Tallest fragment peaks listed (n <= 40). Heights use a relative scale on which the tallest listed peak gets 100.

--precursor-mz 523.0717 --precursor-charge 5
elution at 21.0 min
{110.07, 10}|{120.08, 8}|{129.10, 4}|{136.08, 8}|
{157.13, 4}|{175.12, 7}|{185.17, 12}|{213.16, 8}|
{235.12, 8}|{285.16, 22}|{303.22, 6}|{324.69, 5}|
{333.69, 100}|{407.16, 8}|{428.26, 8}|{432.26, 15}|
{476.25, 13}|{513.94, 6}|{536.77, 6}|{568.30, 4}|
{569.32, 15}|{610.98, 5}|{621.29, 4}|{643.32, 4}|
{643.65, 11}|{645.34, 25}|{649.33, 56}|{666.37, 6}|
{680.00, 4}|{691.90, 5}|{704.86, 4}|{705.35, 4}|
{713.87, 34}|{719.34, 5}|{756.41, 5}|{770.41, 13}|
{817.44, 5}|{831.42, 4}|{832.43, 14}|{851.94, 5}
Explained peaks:
mz,ion
175.12,y1
303.22,y2
432.26,y3
569.32,y4
285.16,y4++
666.37,y5
333.69,y5++
536.77,y8++
428.26,b4
645.34,b11++
713.87,b12++
476.25,b12+++
770.41,b13++
513.94,b13+++
851.94,b14++
568.30,b14+++
610.98,b15+++
649.33,b16+++
324.69,y5-H2O++
704.86,b12-H2O++
705.35,b12-NH3++
235.12,internal PH
407.16,internal YQD
110.07,imm H
120.08,imm F
136.08,imm Y
Sequence: RASLFNTDRIDHLYQDPHEKR (firm, 99%)
PTMs: none | Elemental formula: C113H175N37O35 | Calculated mass: 2610.3051 Da | Matched intensity: 82% | Cleavages seen: 11 of 20 | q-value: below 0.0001 | Source protein: GDP-mannose 4,6-dehydratase (gmd, Q72EX0) | Position in protein: 34-54 | Taxon: Nitratidesulfovibrio vulgaris | Precursor neutral mass: 2610.322 Da | Residues whose order the peaks leave open: R1-L4, F5-D11

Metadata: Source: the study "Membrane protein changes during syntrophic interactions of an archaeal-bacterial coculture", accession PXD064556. Species listed for the study: Nitratidesulfovibrio vulgaris str. Hildenborough and Methanococcus maripaludis S2. Experimental condition: material: whole cells; medium: CCMA medium, anaerobic, 37 °C; time: stationary phase. Proteins were cut into peptides with trypsin. Setup: Orbitrap Exploris 480, HCD.